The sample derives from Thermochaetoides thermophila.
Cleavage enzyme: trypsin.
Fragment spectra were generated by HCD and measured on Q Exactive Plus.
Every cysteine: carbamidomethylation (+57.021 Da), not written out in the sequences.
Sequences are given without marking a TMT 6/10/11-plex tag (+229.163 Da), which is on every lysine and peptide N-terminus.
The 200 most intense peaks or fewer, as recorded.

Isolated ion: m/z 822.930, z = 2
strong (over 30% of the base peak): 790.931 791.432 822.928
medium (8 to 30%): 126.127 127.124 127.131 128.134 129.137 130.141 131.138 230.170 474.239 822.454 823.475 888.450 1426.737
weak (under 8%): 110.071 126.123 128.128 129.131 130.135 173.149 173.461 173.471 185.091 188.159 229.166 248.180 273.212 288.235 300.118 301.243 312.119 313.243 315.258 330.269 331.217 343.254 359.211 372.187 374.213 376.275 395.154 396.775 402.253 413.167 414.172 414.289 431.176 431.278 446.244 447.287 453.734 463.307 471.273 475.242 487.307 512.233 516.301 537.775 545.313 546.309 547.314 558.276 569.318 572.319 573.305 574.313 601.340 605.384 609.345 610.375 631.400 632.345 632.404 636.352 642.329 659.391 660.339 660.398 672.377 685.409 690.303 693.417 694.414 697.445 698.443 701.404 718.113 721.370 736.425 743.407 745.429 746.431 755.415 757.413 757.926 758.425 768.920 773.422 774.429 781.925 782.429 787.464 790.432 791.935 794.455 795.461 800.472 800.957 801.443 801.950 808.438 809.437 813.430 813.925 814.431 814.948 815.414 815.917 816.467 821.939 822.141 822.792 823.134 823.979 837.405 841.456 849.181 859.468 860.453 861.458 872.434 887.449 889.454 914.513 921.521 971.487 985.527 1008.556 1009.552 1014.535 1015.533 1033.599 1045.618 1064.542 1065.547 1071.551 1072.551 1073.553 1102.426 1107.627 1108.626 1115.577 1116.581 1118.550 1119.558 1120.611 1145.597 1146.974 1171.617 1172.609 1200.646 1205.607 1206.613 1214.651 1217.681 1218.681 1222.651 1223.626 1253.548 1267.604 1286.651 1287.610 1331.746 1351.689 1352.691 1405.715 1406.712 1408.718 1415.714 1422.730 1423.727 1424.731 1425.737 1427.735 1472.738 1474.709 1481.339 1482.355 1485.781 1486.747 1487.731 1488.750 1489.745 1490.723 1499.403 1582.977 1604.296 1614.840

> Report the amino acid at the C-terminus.
Residue: lysine (K).

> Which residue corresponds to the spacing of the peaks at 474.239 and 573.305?
The step is 99.066; valine (V) has residue mass 99.068 and matches it.

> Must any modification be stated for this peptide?
Yes. Modification list: oxidation on M7.

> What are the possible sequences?
* EDVSIDM[+15.9949]FSK [99%]

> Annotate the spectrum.
376.28 (y1), 463.31 (y2), 610.38 (y3), 757.41 (y4), 872.43 (y5), 985.53 (y6), 1072.55 (y7), 1171.62 (y8), 1286.65 (y9), 359.21 (b1), 474.24 (b2), 573.31 (b3), 660.34 (b4), 773.42 (b5), 888.45 (b6), 808.44 (y5-CH4SO), 921.52 (y6-CH4SO), 1008.56 (y7-CH4SO), 1107.63 (y8-CH4SO), 1222.65 (y9-CH4SO), 642.33 (b4-H2O), 755.42 (b5-H2O), 971.49 (b7-CH4SO), 1118.55 (b8-CH4SO), 331.22 (a1), 446.24 (a2), 545.31 (a3), 632.35 (a4), 745.43 (a5), 860.45 (a6), 790.93 (p-CH4SO++), 813.93 (p-H2O++), 822.93 (p++), 230.17 (cleaved tag), 126.12 (tag reporter), 126.13 (tag reporter), 127.12 (tag reporter), 127.13 (tag reporter), 128.13 (tag reporter), 128.13 (tag reporter), 129.13 (tag reporter), 129.14 (tag reporter), 130.14 (tag reporter), 130.14 (tag reporter), 131.14 (tag reporter), 475.24 (b2 isotope), 574.31 (b3 isotope), 746.43 (a5 isotope), 774.43 (b5 isotope), 791.43 (p-CH4SO++ isotope), 791.94 (p-CH4SO++ 2nd isotope), 809.44 (y5-CH4SO isotope), 814.43 (p-H2O++ isotope), 861.46 (a6 isotope), 889.45 (b6 isotope), 1009.55 (y7-CH4SO isotope), 1073.55 (y7 isotope), 1108.63 (y8-CH4SO isotope), 1119.56 (b8-CH4SO isotope)

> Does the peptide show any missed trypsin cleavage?
It has none.

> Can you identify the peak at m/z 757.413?
m/z: 757.413 | Ion: y4 | Description: the last 4 residues (MFSK), charge 1+

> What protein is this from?
Eukaryotic translation initiation factor 3 subunit K (CTHT_0019100, G0S2Z7, Chaetomium thermophilum), residues 228 to 237.